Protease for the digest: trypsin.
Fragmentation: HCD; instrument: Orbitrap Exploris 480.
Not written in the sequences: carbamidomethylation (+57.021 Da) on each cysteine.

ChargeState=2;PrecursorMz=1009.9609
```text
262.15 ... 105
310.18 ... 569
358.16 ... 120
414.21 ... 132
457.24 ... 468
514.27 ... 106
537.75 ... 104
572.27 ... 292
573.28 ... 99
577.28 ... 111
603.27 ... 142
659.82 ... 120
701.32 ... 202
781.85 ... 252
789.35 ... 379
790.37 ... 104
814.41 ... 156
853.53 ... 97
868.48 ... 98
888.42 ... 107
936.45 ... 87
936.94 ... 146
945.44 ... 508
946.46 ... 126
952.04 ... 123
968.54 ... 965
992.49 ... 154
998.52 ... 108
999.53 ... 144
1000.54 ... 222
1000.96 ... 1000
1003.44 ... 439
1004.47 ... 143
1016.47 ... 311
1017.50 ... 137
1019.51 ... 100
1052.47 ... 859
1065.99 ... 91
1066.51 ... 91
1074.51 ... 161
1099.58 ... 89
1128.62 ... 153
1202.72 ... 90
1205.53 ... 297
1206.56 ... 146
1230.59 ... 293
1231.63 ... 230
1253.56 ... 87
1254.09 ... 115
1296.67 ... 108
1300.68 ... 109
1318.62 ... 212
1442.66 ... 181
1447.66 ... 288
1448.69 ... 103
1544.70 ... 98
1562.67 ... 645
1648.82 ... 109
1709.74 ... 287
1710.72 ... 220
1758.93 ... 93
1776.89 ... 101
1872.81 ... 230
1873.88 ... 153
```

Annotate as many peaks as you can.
{"310.18": "y_2 +YK", "457.24": "y_3 +F", "572.27": "y_4 +D", "701.32": "y_5 +E", "814.41": "y_6 +L", "945.44": "y_7 +M", "1016.47": "y_8 +A", "1230.59": "y_10 +VD", "1442.66": "y_12 +PD", "414.21": "b_3 +EQR", "577.28": "b_4 +Y", "789.35": "b_6 +PD", "888.42": "b_7 +V", "1003.44": "b_8 +D", "537.75": "b_9(2+) +A", "1205.53": "b_10 +M", "603.27": "b_10(2+)", "1318.62": "b_11 +L", "659.82": "b_11(2+)", "1447.66": "b_12 +E", "1562.67": "b_13 +D", "781.85": "b_13(2+)", "1709.74": "b_14 +F", "1872.81": "b_15 +Y", "936.45": "y_15-H2O(2+)", "936.94": "y_15-NH3(2+)", "1000.96": "precursor-H2O(2+)", "358.16": "internal LED"}

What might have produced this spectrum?
EQRYPDVDAMLEDFYK 99%

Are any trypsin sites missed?
1, C-terminal to R3.

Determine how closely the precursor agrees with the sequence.
m/z (calc) = 1009.9618; error = -0.9 ppm.

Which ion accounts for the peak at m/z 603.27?
The signal at m/z 603.27 corresponds to b_10(2+), namely the first 10 residues (EQRYPDVDAM), charge 2+.